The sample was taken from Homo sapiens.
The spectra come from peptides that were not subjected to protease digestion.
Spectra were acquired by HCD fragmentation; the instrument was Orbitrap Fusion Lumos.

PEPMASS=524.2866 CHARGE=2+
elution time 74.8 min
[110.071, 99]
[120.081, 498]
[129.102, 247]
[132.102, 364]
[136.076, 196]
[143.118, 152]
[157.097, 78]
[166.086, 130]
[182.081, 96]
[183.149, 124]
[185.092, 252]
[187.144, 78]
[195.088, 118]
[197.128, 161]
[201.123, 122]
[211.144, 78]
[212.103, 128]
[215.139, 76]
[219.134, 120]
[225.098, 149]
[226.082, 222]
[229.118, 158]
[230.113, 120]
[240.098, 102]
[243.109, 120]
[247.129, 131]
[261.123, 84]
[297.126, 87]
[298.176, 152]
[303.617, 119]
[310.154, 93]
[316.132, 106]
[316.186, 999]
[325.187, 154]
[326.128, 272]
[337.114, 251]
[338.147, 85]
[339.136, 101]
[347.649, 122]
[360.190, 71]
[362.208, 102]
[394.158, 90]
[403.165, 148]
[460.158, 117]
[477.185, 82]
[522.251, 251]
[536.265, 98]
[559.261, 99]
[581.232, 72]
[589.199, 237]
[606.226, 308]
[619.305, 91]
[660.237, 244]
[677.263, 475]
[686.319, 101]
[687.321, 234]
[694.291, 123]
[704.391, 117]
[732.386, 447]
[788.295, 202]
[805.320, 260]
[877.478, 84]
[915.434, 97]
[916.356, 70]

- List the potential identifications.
  GHMPVPIPSL
Confidence in the match: confident, 99%
Not ruled out: none close

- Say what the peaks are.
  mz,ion
132.102,y1
219.134,y2
316.186,y3
195.088,b2
326.128,b3
522.251,b5
619.305,b6
310.154,b6^2+
732.386,b7
201.123,y2-18
298.176,y3-18
704.391,a7
110.071,imm(H)

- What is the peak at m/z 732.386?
  Ion b7 is the peak at m/z 732.386: the first 7 residues (GHMPVPI), charge 1+.

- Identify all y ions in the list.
  y1, y2 and y3.

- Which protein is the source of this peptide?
  ETS domain-containing protein Elk-3 (ELK3, P41970), residues 382 to 391.

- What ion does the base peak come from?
  The identity of the m/z 316.186 peak is y3: the last 3 residues (PSL), charge 1+.